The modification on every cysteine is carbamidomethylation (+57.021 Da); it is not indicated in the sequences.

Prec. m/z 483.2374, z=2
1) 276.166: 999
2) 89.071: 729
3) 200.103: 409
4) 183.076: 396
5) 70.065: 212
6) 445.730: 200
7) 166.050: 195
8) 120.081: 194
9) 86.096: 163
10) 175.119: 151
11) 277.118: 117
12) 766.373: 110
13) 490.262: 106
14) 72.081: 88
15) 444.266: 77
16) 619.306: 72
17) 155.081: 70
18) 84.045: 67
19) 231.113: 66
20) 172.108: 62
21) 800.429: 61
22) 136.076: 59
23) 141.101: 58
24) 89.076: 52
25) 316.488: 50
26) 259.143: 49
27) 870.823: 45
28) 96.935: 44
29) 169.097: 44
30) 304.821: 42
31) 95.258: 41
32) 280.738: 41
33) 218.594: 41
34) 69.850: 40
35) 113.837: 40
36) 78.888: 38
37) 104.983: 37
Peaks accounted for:
175.12 → y1
276.17 → y2
490.26 → y4
619.31 → y5
766.37 → y6
200.10 → b2
259.14 → y2-NH3
183.08 → b2-NH3
172.11 → a2
277.12 → internal-FE
72.08 → immonium V
84.05 → immonium E-H2O
120.08 → immonium F
Leading candidate: AQFEVDTR
P(correct): 99%
Next best: none
Formula: C41H64N12O15; Monoisotopic mass: 964.4614 Da; Mass error: -1.2 ppm; Intensity explained: 54%; Bond coverage: 5 of 7

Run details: Protein cleavage by trypsin. The mass spectrometer used was Q Exactive, with HCD as the fragmentation method.